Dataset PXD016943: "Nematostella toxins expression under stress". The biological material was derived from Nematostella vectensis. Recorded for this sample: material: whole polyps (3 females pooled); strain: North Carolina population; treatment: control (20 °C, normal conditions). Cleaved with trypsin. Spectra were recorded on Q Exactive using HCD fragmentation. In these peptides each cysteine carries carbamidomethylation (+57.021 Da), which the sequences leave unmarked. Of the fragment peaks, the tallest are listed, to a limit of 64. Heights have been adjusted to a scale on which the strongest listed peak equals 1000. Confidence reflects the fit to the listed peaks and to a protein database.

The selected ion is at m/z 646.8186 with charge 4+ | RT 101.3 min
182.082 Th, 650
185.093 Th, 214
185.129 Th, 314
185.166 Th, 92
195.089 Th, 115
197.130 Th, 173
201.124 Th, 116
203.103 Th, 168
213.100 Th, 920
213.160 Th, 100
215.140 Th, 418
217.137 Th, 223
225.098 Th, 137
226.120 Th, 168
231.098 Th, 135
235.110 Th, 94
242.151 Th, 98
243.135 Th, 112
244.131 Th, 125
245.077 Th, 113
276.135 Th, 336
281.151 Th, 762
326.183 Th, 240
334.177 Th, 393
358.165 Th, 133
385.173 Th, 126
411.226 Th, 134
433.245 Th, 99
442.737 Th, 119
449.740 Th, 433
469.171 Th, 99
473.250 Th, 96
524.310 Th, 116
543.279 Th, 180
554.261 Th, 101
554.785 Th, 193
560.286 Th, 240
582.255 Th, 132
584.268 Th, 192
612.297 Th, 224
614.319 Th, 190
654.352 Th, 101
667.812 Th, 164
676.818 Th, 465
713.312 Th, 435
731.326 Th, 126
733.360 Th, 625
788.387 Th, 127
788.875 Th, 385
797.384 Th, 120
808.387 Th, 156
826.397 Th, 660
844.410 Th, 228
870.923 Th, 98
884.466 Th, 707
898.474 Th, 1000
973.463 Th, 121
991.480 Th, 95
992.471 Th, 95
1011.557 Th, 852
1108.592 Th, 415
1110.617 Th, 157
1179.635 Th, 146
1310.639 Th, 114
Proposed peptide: ETAGKDELFQLEDSHPQVSFIGH
Confidence: 99%
Competing matches: none in contention
Modified residues: none
Precursor error: +8.2 ppm
Organism: Nematostella vectensis
Order taken from the database: E1-T2, A3-K5, D6-E7, S14-H15, P16-V18, G22-H23
Annotation: 213.100 [y2], 326.183 [y3], 473.250 [y4], 560.286 [y5], 884.466 [y8], 442.737 [y8^2], 554.785 [y10^2], 612.297 [y11^2], 676.818 [y12^2], 733.360 [y13^2], 797.384 [y14^2], 870.923 [y15^2], 231.098 [b2], 244.131 [b5^2], 731.326 [b7], 844.410 [b8], 991.480 [b9], 195.089 [y2-18], 667.812 [y12-18^2], 788.387 [y14-18^2], 788.875 [y14-17^2], 584.268 [b6-18], 713.312 [b7-18], 826.397 [b8-18], 973.463 [b9-18], 203.103 [a2], 215.140 [internal EL-28], 225.098 [internal SH], 226.120 [internal PQ], 235.110 [internal SF], 242.151 [internal QL], 243.135 [internal EL], 245.077 [internal DE], 276.135 [internal FQ], 334.177 [internal VSF], 358.165 [internal DEL], 469.171 [internal EDSH]